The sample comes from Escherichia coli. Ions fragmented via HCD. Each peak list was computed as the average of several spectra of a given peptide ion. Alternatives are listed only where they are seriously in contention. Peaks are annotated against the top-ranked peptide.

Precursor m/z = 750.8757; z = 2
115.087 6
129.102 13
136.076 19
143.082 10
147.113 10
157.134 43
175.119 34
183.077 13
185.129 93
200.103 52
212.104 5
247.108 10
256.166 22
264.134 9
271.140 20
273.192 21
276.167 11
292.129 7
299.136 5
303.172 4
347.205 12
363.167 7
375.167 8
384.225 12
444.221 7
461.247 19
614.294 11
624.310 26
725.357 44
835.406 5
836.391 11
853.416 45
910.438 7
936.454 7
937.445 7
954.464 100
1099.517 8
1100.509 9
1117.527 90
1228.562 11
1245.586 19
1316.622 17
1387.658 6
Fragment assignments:
- 115.09: internal AA-CO
- 136.08: Y immonium
- 143.08: internal AA
- 157.13: a2
- 175.12: y1
- 185.13: b2
- 200.10: internal AQ
- 256.17: b3
- 264.13: internal QY-CO
- 271.14: internal AAQ
- 276.17: y2
- 292.13: internal QY
- 347.21: y3
- 363.17: internal AQY
- 384.23: b4
- 444.22: y4-NH3
- 461.25: y4
- 614.29: y10-H2O²⁺
- 624.31: y5
- 725.36: y6
- 835.41: y7-H2O
- 836.39: y7-NH3
- 853.42: y7
- 936.45: y8-H2O
- 937.45: y8-NH3
- 954.46: y8
- 1099.52: y9-H2O
- 1100.51: y9-NH3
- 1117.53: y9
- 1228.56: y10-NH3
- 1245.59: y10
- 1316.62: y11
- 1387.66: y12
Possible identities:
* LAAQYTQTYNATR 99%
PTMs: none
Molecular formula: C65H101N19O22
Matched intensity: 89%
Bonds covered: 12 of 12
Protein: Outer membrane porin C (ompC, P06996)